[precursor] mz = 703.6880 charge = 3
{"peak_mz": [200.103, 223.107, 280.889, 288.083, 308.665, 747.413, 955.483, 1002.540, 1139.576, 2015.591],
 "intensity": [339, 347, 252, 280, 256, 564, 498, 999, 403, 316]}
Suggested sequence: AGAGDDEAAIVHPTVVDSLSGK, tentative
Observed mass: 2108.042 Da
Ions assigned: b3 (200.103); int GDD (288.083); y15^2 (747.413); y19^2 (955.483); y10 (1002.540)

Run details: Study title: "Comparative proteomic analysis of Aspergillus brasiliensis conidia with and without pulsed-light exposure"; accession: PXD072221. The sample analysed here came from Aspergillus brasiliensis CBS 101740. The sample: strain: CBS 101740; material: conidia; treatment: pulsed light; dose: 1.24 J/cm2. The protease used was trypsin. Mass spectrometer: Q Exactive HF.